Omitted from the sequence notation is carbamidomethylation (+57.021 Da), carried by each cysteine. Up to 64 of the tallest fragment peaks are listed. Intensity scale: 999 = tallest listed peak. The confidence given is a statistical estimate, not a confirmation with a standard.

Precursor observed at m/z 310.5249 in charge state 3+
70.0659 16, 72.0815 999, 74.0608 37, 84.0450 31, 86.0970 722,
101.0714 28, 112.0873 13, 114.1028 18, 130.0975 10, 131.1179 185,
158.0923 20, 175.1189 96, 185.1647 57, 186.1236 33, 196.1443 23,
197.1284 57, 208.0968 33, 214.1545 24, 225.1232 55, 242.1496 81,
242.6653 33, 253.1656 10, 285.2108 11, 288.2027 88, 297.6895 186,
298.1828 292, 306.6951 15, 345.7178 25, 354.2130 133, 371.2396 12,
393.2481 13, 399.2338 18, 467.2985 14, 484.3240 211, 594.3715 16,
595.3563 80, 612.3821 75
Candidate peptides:
1) LRTLRDR - moderate, 65%
Precursor neutral mass: 928.553 Da
Marked peaks:
m/z 74.0608: Imm-T
m/z 86.0970: Imm-L/I
m/z 112.0873: Imm-R-NH3
m/z 158.0923: y(1)-NH3+
m/z 175.1189: y(1)+
m/z 186.1236: b(3)++
m/z 242.6653: b(4)++
m/z 253.1656: b(2)-NH3+
m/z 354.2130: b(3)-NH3+
m/z 371.2396: b(3)+
m/z 467.2985: b(4)-NH3+
m/z 484.3240: b(4)+

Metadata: Digestion protease: trypsin. The measurements used Q Exactive HF as the mass spectrometer and HCD for fragmentation.